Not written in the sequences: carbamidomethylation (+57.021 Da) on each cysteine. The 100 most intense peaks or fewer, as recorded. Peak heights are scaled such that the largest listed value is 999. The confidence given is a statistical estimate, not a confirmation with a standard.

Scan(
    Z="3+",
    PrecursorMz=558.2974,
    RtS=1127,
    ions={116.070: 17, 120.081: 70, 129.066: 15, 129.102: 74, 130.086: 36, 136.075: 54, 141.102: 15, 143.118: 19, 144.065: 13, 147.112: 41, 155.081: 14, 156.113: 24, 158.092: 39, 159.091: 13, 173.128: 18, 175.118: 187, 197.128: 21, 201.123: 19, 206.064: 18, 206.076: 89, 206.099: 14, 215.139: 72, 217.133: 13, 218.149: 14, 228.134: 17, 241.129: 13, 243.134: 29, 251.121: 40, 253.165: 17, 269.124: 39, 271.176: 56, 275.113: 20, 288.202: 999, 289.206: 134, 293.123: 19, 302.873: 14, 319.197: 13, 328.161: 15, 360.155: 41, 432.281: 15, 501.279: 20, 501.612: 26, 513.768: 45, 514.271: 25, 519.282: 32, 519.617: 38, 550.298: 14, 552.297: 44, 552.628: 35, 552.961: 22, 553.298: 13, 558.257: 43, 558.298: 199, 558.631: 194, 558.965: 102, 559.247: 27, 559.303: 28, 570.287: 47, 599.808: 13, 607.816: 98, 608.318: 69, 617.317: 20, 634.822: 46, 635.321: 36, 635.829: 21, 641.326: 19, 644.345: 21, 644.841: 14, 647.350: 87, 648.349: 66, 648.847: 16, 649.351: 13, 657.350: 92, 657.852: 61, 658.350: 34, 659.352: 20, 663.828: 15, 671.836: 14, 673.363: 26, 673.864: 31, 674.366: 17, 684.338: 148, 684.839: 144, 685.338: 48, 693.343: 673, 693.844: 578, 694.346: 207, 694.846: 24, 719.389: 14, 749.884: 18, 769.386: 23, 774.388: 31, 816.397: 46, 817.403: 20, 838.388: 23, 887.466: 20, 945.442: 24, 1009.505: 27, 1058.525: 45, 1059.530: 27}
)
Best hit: [Acetyl]-ERLEAQTRPFDIR
Confidence: low
Identified fragments:
  175.12 y(1)
  288.20 y(2)
  550.30 y(4)
  647.35 y(5)
  552.30 y(9)++
  673.36 y(11)++
  501.28 y(12)+++
  328.16 b(2)
  570.29 b(4)
  641.33 b(5)
  769.39 b(6)
  513.77 b(8)++
  693.34 b(11)++
  749.88 b(12)++
  158.09 y(1)-NH3
  271.18 y(2)-NH3
  887.47 y(7)-NH3
  607.82 y(10)-H2O++
  1009.51 b(8)-NH3
  684.34 b(11)-H2O++
  144.07 a(1)
  558.30 parent+++
  215.14 int LE-CO
  243.13 int LE
  360.16 int PFD
  120.08 imm F
  289.21 y(2) isotope
  501.61 y(12)+++ isotope
  514.27 b(8)++ isotope
  558.63 parent+++ isotope
  558.97 parent+++ 2nd isotope
  559.30 parent+++ 3rd isotope
  608.32 y(10)-H2O++ isotope
  648.35 y(5) isotope
  649.35 y(5) 2nd isotope
  673.86 y(11)++ isotope
  674.37 y(11)++ 2nd isotope
  684.84 b(11)-H2O++ isotope
  685.34 b(11)-H2O++ 2nd isotope
  693.84 b(11)++ isotope
  694.35 b(11)++ 2nd isotope
  694.85 b(11)++ 3rd isotope

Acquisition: The sample comes from Mus musculus. Recorded for this sample: treatment: anti-MCCA antibody pull-down. Proteolysis was carried out with trypsin. These are HCD spectra acquired on Q Exactive.